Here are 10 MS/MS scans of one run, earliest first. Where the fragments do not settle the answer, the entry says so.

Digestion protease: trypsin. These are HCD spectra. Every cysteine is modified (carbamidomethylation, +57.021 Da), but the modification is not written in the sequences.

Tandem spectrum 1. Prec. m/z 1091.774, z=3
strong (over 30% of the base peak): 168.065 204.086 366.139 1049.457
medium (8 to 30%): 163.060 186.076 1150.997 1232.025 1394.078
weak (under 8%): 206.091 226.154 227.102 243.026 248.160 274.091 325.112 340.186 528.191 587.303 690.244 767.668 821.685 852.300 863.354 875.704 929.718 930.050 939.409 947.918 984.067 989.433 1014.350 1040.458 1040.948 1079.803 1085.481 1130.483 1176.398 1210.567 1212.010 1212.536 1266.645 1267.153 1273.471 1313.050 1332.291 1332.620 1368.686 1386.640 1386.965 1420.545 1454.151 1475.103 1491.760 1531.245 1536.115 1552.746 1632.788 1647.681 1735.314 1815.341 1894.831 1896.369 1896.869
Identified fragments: {"248.160": "y2", "863.354": "b7", "1273.471": "b10", "1420.545": "b11", "1647.681": "b13", "227.102": "b2-NH3", "168.065": "ox HexNAc-2H2O", "186.076": "ox HexNAc-H2O", "204.086": "ox HexNAc", "366.139": "ox HexHexNAc", "528.191": "ox Hex2HexNAc", "767.668": "Y2³⁺", "821.685": "Y3³⁺", "875.704": "Y4³⁺", "929.718": "Y5³⁺", "947.918": "Y0²⁺", "1049.457": "Y1²⁺", "1150.997": "Y2²⁺", "1232.025": "Y3²⁺", "1313.050": "Y4²⁺", "1394.078": "Y5²⁺", "1894.831": "Y0", "930.050": "Y5³⁺ isotope"}
Possible identities: {"KDTCTQECSYFN[+1378.4757]ITK": "highly likely, 90%"}

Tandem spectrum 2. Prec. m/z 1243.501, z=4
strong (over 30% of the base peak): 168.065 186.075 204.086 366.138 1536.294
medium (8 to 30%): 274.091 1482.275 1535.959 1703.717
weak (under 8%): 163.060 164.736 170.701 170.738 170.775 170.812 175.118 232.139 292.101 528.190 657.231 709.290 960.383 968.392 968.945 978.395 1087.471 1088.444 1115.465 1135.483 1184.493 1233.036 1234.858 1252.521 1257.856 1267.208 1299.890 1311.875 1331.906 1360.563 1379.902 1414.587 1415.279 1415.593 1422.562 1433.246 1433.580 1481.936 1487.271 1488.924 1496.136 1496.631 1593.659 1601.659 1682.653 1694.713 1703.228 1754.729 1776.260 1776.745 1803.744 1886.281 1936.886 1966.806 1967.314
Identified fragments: {"175.118": "y1", "232.139": "y2", "709.290": "y6", "968.392": "b10", "1115.465": "b11", "1087.471": "a11", "168.065": "ox HexNAc-2H2O", "186.075": "ox HexNAc-H2O", "204.086": "ox HexNAc", "366.138": "ox HexHexNAc", "528.190": "ox Hex2HexNAc", "1184.493": "Y1+Fuc³⁺", "1601.659": "Y0²⁺", "1966.806": "Y4²⁺", "1967.314": "Y4²⁺ isotope"}
Possible identities: {"GGNSNGALCHFPFLYNNHNYTDCTSEGR plus an N-glycan near 1769 Da; its composition is open": "highly likely, 90%"}

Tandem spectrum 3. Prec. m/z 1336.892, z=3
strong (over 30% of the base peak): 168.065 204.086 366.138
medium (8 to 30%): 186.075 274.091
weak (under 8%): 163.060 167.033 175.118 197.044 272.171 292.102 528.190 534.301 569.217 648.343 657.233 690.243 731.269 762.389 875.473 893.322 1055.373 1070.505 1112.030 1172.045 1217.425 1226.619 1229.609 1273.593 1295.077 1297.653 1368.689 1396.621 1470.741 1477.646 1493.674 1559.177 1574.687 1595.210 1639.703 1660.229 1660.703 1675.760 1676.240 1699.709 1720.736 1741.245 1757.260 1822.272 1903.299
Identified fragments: {"175.118": "y1", "534.301": "y4", "648.343": "y5", "762.389": "y6", "875.473": "y7", "1226.619": "y10", "1297.653": "y11", "1368.689": "y12", "1070.505": "y19²⁺", "1720.736": "b16-H2O", "168.065": "ox HexNAc-2H2O", "186.075": "ox HexNAc-H2O", "204.086": "ox HexNAc", "366.138": "ox HexHexNAc", "528.190": "ox Hex2HexNAc", "1295.077": "Y1²⁺", "1396.621": "Y2²⁺", "1477.646": "Y3²⁺", "1639.703": "Y5²⁺"}
Possible identities: {"MDPPCTNTTAASTYLNNPYVR, glycosylated (about 1623 Da of glycan, composition uncertain)": "highly likely, 90%"}

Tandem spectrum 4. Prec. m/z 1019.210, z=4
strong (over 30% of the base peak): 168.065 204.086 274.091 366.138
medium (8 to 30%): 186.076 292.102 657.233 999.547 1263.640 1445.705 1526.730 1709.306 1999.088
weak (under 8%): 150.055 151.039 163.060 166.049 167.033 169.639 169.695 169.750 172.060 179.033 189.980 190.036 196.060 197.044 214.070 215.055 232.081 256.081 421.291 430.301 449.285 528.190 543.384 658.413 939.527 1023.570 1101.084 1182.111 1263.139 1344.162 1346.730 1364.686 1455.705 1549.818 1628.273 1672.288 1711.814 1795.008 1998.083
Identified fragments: {"430.301": "y4", "543.384": "y5", "658.413": "y6", "1346.730": "y12", "449.285": "b4", "421.291": "a4", "168.065": "ox HexNAc-2H2O", "186.076": "ox HexNAc-H2O", "204.086": "ox HexNAc", "274.091": "ox NeuAc-H2O", "292.102": "ox NeuAc", "366.138": "ox HexHexNAc", "528.190": "ox Hex2HexNAc", "657.233": "ox HexHexNAcNeuAc", "999.547": "Y1²⁺", "1101.084": "Y2²⁺", "1182.111": "Y3²⁺", "1263.139": "Y4²⁺", "1344.162": "Y5²⁺", "1795.008": "Y0", "1998.083": "Y1", "1263.640": "Y4²⁺ isotope", "1999.088": "Y1 isotope"}
Possible identities: {"VVLHPN[+2278.8092]YSQVDIGLIK": "highly likely, 90%"}

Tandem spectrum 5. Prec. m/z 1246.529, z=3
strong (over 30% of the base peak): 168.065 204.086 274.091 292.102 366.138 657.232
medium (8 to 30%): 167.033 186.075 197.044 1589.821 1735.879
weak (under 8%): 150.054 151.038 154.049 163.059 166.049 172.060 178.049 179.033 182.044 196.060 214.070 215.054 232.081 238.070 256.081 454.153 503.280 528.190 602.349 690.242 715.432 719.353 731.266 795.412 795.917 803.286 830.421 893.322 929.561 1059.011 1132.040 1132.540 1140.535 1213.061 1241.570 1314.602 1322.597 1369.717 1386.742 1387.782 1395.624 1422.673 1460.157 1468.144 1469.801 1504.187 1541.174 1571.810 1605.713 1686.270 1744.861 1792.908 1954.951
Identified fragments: {"503.280": "y4", "602.349": "y5", "715.432": "y6", "929.561": "y8", "168.065": "ox HexNAc-2H2O", "186.075": "ox HexNAc-H2O", "204.086": "ox HexNAc", "274.091": "ox NeuAc-H2O", "292.102": "ox NeuAc", "366.138": "ox HexHexNAc", "528.190": "ox Hex2HexNAc", "657.232": "ox HexHexNAcNeuAc", "795.412": "Y1²⁺", "1059.011": "Y4²⁺", "1386.742": "Y0", "1589.821": "Y1", "1735.879": "Y1+Fuc", "1792.908": "Y2", "1954.951": "Y3", "795.917": "Y1²⁺ isotope"}
Possible identities: {"EVN[+2350.8304]DTLLVNELK": "highly likely, 90%"}

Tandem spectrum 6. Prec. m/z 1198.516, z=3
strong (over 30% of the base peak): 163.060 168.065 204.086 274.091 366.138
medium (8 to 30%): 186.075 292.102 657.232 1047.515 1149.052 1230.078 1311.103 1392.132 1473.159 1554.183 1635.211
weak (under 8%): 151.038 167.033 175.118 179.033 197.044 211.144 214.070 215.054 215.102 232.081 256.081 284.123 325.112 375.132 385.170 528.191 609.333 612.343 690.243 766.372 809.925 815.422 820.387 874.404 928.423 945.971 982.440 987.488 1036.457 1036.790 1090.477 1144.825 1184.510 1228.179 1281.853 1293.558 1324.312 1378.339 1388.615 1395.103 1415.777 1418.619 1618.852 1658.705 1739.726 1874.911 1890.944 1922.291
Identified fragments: {"612.343": "y5", "1415.777": "y12", "215.102": "b2", "375.132": "b3", "168.065": "ox HexNAc-2H2O", "186.075": "ox HexNAc-H2O", "204.086": "ox HexNAc", "366.138": "ox HexHexNAc", "528.191": "ox Hex2HexNAc", "766.372": "Y2³⁺", "820.387": "Y3³⁺", "874.404": "Y4³⁺", "928.423": "Y5³⁺", "945.971": "Y0²⁺", "1047.515": "Y1²⁺", "1149.052": "Y2²⁺", "1230.078": "Y3²⁺", "1311.103": "Y4²⁺", "1392.132": "Y5²⁺", "1890.944": "Y0", "211.144": "int PL"}
Possible identities: {"VDCTPLMYSLVHNLTK plus an N-glycan near 1703 Da; its composition is open": "highly likely, 90%"}

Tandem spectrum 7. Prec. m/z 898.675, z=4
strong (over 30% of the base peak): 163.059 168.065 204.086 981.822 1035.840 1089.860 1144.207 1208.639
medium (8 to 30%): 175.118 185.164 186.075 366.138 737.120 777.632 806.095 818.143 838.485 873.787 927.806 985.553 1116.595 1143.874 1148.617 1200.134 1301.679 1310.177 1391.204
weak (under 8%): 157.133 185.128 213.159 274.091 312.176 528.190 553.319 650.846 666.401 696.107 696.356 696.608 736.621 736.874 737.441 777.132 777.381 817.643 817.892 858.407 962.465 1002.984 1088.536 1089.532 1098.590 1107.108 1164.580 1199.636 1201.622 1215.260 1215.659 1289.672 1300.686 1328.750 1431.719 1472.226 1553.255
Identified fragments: {"175.118": "y1", "312.176": "y2", "553.319": "y4", "666.401": "y5", "737.441": "y6", "838.485": "y7", "985.553": "y8", "1116.595": "y9", "1215.659": "y10", "1328.750": "y11", "1098.590": "y9-H2O", "168.065": "ox HexNAc-2H2O", "186.075": "ox HexNAc-H2O", "204.086": "ox HexNAc", "366.138": "ox HexHexNAc", "528.190": "ox Hex2HexNAc", "696.107": "Y3⁴⁺", "736.621": "Y4⁴⁺", "777.132": "Y5⁴⁺", "806.095": "Y1³⁺", "873.787": "Y2³⁺", "927.806": "Y3³⁺", "981.822": "Y4³⁺", "1035.840": "Y5³⁺", "1107.108": "Y0²⁺", "1208.639": "Y1²⁺", "1310.177": "Y2²⁺", "1391.204": "Y3²⁺", "1472.226": "Y4²⁺", "1553.255": "Y5²⁺", "157.133": "int AL-CO", "185.128": "int AL", "185.164": "int VI-CO", "213.159": "int VI", "696.356": "Y3⁴⁺ isotope", "696.608": "Y3⁴⁺ 2nd isotope", "736.874": "Y4⁴⁺ isotope", "737.120": "Y4⁴⁺ 2nd isotope", "777.381": "Y5⁴⁺ isotope", "777.632": "Y5⁴⁺ 2nd isotope"}
Possible identities: {"APPRN[+1378.4757]YSVIVMFTALQLHR": "highly likely, 90%"}

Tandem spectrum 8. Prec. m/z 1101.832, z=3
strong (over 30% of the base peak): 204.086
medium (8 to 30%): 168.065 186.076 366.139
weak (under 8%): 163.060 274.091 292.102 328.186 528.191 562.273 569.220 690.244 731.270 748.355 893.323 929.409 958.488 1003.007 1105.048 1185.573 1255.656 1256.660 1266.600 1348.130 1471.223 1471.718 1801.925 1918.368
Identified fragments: none
Possible identities: unknown

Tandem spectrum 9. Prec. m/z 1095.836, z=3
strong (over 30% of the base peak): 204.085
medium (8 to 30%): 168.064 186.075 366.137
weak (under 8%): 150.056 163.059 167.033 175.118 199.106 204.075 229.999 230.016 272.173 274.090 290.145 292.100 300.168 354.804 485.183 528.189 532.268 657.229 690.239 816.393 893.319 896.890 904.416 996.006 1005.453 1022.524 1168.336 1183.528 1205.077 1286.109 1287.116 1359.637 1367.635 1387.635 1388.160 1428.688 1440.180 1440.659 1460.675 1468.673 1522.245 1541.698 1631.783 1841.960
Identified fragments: {"175.118": "y1", "290.145": "y2", "532.268": "y4", "904.416": "y7", "1005.453": "y8", "1428.688": "y12", "300.168": "b2", "272.173": "a2", "168.064": "ox HexNAc-2H2O", "186.075": "ox HexNAc-H2O", "204.085": "ox HexNAc", "366.137": "ox HexHexNAc", "528.189": "ox Hex2HexNAc", "1022.524": "Y1²⁺", "1205.077": "Y3²⁺", "1286.109": "Y4²⁺"}
Possible identities: {"LWLPVNLTWADLEDR carrying about 1445 Da of N-glycan of unsettled composition": "highly likely, 90%"}

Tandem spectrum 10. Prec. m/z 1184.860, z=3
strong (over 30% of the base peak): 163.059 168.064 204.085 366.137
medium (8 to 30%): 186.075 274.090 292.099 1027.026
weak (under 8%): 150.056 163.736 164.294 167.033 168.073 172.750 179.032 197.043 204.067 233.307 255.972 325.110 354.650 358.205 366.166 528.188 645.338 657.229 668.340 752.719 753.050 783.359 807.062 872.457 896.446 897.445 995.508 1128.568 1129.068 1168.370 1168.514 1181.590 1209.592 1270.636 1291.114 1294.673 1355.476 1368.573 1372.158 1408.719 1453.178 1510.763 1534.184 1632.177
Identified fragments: {"358.205": "y4", "668.340": "y6", "783.359": "y7", "896.446": "y8", "995.508": "y9", "1181.590": "y10", "1294.673": "y11", "1408.719": "y12", "168.064": "ox HexNAc-2H2O", "186.075": "ox HexNAc-H2O", "204.085": "ox HexNAc", "366.137": "ox HexHexNAc", "528.188": "ox Hex2HexNAc", "752.719": "Y2³⁺", "1027.026": "Y1²⁺", "1128.568": "Y2²⁺", "1209.592": "Y3²⁺", "753.050": "Y2³⁺ isotope", "897.445": "y8 isotope", "1129.068": "Y2²⁺ isotope"}
Possible identities: {"LNITNIWVLDYFGGPK carrying about 1703 Da of N-glycan of unsettled composition": "highly likely, 90%"}